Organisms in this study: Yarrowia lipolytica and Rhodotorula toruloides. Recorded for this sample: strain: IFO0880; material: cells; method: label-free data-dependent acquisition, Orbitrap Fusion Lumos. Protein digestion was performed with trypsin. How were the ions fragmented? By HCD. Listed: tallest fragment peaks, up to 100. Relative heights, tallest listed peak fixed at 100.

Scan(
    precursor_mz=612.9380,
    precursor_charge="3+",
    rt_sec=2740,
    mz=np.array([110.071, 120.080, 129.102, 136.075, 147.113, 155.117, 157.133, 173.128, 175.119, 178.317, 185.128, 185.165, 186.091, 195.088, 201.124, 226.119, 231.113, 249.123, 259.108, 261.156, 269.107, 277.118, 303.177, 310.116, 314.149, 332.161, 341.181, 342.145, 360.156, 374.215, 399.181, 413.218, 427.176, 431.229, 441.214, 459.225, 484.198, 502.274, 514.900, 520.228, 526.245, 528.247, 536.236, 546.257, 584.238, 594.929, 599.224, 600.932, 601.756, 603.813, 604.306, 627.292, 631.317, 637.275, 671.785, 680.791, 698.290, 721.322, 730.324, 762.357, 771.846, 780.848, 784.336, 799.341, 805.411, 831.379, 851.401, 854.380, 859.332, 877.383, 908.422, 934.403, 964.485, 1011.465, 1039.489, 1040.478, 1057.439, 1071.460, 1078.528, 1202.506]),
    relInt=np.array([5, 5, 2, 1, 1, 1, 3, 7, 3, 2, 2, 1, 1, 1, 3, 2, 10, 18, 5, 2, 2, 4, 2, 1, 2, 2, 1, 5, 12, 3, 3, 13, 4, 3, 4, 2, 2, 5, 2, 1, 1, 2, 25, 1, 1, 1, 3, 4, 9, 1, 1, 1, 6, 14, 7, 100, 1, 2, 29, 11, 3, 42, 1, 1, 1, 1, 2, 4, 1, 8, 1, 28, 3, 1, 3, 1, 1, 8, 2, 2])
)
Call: EFTVSAMHGDMEQAQR (secure, 99%)
Calculated monoisotopic mass: 1835.7931 Da
Intensity explained: 79%
Bonds covered: 15 of 15
Neutral mass: 1835.792 Da
Explained peaks: y_12 2+ 680.791; y_14 2+ 780.848; y_13 2+ 730.324; y_8 934.403; y_9 2+ 536.236; a_2 249.123; y_11 2+ 637.275; b_3-H2O 360.156; y_6 762.357; y_10 2+ 601.756; y_7 877.383; y_9 1071.460; internal TV-CO 173.128; y_12-H2O 2+ 671.785; y_5 631.317; b_2-H2O 259.108; Imm-H 110.071; Imm-F 120.080; y_4 502.274; b_2 277.118; internal SAMH 427.176; y_15 2+ 854.380; y_14-H2O 2+ 771.846; y_1 175.119; internal TV 201.124; y_3 374.215; y_13-H2O 2+ 721.322; y_10 1202.506; b_4-H2O 459.225; internal MH 269.107; y_2 303.177; b_5-H2O 546.257; internal HGD 310.116; b_10-H2O 1057.439; internal HG 195.088